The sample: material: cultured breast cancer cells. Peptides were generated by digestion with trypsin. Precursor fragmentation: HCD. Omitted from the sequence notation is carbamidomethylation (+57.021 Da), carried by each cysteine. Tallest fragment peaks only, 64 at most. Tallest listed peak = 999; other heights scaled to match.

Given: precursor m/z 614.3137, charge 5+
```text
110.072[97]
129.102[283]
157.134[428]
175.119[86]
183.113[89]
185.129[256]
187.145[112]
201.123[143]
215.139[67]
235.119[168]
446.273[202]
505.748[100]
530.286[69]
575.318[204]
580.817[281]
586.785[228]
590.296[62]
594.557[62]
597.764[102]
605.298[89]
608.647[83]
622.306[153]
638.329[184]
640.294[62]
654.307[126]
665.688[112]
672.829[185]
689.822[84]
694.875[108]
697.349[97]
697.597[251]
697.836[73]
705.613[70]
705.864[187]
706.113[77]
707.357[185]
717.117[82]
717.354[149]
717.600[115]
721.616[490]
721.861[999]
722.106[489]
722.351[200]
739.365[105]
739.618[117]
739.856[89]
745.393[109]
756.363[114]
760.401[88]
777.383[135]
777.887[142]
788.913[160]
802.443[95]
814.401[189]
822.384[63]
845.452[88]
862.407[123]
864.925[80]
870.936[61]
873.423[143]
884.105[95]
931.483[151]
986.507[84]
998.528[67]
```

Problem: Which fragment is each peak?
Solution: 175.119: y1+ +R | 446.273: y4+ +GTL | 575.318: y5+ +E | 802.443: y7+ +NL | 931.483: y8+ +E | 530.286: y9++ +K | 580.817: y10++ +T | 638.329: y11++ +D | 694.875: y12++ +L | 745.393: y13++ +T | 788.913: y14++ +S | 845.452: y15++ +L | 665.688: y18+++ +PHA | 185.129: b2+ +LA | 654.307: b12++ | 689.822: b13++ +A | 157.134: a2+ | 110.072: immonium H

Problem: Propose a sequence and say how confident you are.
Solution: {"LAPHM[+15.9949]QNAGHPHALSTLDTKENLEGTLR": "99%"}